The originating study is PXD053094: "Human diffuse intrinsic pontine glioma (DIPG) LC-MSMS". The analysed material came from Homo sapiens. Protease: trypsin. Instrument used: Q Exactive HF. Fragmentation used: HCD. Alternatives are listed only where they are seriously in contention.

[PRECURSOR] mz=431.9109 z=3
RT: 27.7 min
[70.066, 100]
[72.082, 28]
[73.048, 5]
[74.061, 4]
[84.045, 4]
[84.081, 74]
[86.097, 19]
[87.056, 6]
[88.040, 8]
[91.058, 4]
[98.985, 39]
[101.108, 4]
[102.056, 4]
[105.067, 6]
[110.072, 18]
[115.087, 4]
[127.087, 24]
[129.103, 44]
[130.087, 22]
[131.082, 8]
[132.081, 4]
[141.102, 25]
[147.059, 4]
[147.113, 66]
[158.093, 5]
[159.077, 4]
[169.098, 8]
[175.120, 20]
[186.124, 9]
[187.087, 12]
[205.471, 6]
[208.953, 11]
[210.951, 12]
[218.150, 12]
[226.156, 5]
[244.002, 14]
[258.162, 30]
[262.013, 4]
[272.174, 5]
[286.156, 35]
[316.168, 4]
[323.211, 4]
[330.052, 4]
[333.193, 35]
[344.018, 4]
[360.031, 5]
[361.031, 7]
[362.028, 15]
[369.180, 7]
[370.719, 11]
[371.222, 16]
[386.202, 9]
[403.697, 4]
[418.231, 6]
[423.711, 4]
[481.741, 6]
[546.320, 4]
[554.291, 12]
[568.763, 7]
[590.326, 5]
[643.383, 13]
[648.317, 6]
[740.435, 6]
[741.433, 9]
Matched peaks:
m/z 147.113: y1 +K
m/z 74.061: y1++
m/z 218.150: y2 +A
m/z 418.231: y4 +AE
m/z 546.320: y5 +K
m/z 643.383: y6 +P
m/z 740.435: y7 +P
m/z 370.719: y7++
m/z 186.124: b1 +[+57.0215]-K
m/z 386.202: b3 +EA
m/z 554.291: b5 +PA
m/z 129.103: y1-H2O
m/z 130.087: y1-NH3
m/z 369.180: b3-NH3
m/z 323.211: internal-PPK
m/z 70.066: imm(P)
m/z 84.045: imm(E-H2O)
m/z 84.081: imm(K-NH3)
m/z 101.108: imm(K)
m/z 102.056: imm(E)
Shortlist:
1. [+57.0215]-KEAPAPPKAEAK (prob. 90%)
Molecular formula: C57H96N16O18; Monoisotopic mass: 1292.7089 Da; Bonds covered: 8 of 11; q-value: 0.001; Organism: Homo sapiens